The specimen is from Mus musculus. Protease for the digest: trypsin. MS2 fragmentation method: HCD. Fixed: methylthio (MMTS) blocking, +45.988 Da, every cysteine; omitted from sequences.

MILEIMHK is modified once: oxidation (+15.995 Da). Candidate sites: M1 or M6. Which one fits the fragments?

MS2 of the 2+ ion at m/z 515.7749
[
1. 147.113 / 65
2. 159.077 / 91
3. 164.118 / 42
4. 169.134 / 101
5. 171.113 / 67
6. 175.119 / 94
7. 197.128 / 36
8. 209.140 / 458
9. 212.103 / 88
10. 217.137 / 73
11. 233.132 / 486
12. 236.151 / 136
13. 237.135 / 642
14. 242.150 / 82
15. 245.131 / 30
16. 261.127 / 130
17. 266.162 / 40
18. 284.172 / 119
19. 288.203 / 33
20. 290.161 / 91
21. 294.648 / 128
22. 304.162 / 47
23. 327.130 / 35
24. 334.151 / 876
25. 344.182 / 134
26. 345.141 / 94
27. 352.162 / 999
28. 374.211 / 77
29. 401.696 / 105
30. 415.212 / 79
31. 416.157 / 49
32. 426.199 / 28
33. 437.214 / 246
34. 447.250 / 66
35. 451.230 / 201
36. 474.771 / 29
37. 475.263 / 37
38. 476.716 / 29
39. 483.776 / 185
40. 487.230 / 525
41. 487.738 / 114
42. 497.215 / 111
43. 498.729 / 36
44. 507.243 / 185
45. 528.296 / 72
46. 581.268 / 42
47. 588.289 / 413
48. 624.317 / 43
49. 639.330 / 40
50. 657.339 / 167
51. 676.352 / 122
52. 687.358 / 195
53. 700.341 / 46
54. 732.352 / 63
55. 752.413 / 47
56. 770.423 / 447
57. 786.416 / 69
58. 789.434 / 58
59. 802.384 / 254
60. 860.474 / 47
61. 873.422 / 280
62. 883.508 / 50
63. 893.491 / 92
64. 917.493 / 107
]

The peptide is M[+15.9949]ILEIMHK; the site is M1. Take b(2) at 261.127, y(5) at 657.339 and y(6) at 770.423: this evidence fits M1 and not M6.

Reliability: 0.99
Fragment annotation:
y(1): 147.113
y(2): 284.172
y(3): 415.212
y(4): 528.296
y(5): 657.339
y(6): 770.423
y(7): 883.508
b(2): 261.127
b(3): 374.211
y(2)-H2O: 266.162
y(5)-H2O: 639.330
y(6)-H2O: 752.413
b(2)-CH4SO: 197.128
a(2): 233.132
precursor-CH4SO^2: 483.776